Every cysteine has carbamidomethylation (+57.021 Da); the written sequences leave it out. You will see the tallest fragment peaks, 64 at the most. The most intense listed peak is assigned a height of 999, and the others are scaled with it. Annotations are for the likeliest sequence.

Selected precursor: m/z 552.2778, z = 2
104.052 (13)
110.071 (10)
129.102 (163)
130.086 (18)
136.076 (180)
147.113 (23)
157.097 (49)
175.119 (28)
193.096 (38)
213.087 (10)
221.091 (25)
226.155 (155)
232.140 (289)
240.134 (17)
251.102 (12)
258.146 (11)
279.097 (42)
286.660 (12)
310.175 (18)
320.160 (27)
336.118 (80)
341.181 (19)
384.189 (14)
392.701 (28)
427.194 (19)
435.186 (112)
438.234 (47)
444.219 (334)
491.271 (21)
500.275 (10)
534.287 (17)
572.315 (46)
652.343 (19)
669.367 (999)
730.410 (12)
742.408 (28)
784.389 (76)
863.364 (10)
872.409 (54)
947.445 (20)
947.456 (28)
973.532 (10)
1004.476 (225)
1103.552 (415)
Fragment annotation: {"175.119": "y1", "232.140": "y2", "444.219": "y4", "572.315": "y5", "286.660": "y5 2+", "669.367": "y6", "784.389": "y7", "392.701": "y7 2+", "947.456": "y8", "1004.476": "y9", "157.097": "b2", "320.160": "b3", "435.186": "b4", "872.409": "b8", "427.194": "y4-NH3", "652.343": "y6-NH3", "384.189": "y7-NH3 2+", "129.102": "a2", "1103.552": "parent", "193.096": "int. GY-CO", "213.087": "int. DP", "221.091": "int. GY", "226.155": "int. PK", "251.102": "int. YD-CO", "279.097": "int. YD", "336.118": "int. GYD", "341.181": "int. DPK", "438.234": "int. DPKP", "136.076": "imm Y"}
Proposed sequence: VGYDPKPDGR, probability 99%
PTMs: none
Formula: C48H74N14O16
Mass error: +0.3 ppm
Bonds covered: 8 of 9
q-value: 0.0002
Residues whose order the peaks leave open: P7-D8

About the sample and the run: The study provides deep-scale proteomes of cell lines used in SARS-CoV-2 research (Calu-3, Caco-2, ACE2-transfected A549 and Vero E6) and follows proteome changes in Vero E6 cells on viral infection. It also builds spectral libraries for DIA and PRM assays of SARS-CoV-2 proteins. Proteins were proteolysed with trypsin. Spectra were acquired on Orbitrap Fusion Lumos.